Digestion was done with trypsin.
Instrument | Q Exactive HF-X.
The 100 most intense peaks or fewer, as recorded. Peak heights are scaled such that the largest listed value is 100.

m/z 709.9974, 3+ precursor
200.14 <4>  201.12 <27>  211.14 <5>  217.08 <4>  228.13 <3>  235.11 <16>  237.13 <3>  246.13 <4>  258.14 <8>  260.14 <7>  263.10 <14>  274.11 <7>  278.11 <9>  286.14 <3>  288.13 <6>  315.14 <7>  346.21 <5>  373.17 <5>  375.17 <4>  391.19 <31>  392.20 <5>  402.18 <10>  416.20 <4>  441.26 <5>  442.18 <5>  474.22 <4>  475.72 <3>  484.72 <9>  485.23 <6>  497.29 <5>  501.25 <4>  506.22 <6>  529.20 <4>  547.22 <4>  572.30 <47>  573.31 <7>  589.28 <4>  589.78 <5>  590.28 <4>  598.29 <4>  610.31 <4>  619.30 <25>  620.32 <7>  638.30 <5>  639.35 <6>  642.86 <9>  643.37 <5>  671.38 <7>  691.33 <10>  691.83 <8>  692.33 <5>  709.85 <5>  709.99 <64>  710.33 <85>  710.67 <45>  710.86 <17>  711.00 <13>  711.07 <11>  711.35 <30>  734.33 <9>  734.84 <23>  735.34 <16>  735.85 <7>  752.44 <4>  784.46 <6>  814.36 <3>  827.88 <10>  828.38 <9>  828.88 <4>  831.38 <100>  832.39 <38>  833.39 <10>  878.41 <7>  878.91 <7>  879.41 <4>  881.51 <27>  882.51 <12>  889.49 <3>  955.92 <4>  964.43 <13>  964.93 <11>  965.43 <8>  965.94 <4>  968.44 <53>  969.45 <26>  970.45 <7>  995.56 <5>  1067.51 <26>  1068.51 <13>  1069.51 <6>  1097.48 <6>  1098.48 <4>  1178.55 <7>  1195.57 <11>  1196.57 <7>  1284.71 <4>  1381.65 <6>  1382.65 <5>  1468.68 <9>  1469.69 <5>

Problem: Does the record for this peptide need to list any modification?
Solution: No, none to report.

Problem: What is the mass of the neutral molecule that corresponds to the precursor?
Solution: Computed: 2126.970 Da. Method: (m/z − 1.00728) × 3.

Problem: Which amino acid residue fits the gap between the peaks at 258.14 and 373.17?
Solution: The difference is 115.03, which corresponds to aspartate (D), residue mass 115.03.

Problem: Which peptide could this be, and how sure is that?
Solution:
* SLGDTWSWQVHPDIDSER | 99%

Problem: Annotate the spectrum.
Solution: [(201.12, "b2"), (217.08, "int DT"), (258.14, "b3"), (286.14, "int LGD"), (373.17, "b4"), (391.19, "y3"), (416.20, "y7²⁺"), (474.22, "b5"), (475.72, "y8-H2O²⁺"), (484.72, "y8²⁺"), (506.22, "y4"), (589.28, "y10-H2O²⁺"), (589.78, "y10-NH3²⁺"), (590.28, "y10-NH3²⁺ iso1"), (598.29, "y10²⁺"), (619.30, "y5"), (691.33, "y11²⁺"), (691.83, "y11²⁺ iso1"), (692.33, "y11²⁺ iso2"), (709.99, "prec³⁺"), (710.33, "prec³⁺ iso1"), (710.67, "prec³⁺ iso2"), (711.00, "prec³⁺ iso3"), (734.33, "y6"), (734.84, "y12²⁺"), (735.34, "y12²⁺ iso1"), (814.36, "y7-NH3"), (827.88, "y13²⁺"), (828.38, "y13²⁺ iso1"), (828.88, "y13²⁺ iso2"), (831.38, "y7"), (832.39, "y7 iso1"), (833.39, "y7 iso2"), (878.41, "y14²⁺"), (878.91, "y14²⁺ iso1"), (879.41, "y14²⁺ iso2"), (955.92, "y16-NH3²⁺"), (964.43, "y16²⁺"), (964.93, "y16²⁺ iso1"), (965.43, "y16²⁺ iso2"), (965.94, "y16²⁺ iso3"), (968.44, "y8"), (969.45, "y8 iso1"), (970.45, "y8 iso2"), (1067.51, "y9"), (1068.51, "y9 iso1"), (1069.51, "y9 iso2"), (1178.55, "y10-NH3"), (1195.57, "y10"), (1196.57, "y10 iso1"), (1381.65, "y11"), (1382.65, "y11 iso1"), (1468.68, "y12"), (1469.69, "y12 iso1")]

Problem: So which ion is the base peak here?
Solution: The peak at m/z 831.38 comes from y7, that is, the last 7 residues (PDIDSER), charge 1+.

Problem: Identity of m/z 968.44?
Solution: The ion at m/z 968.44 is y8, corresponding to the last 8 residues (HPDIDSER), charge 1+.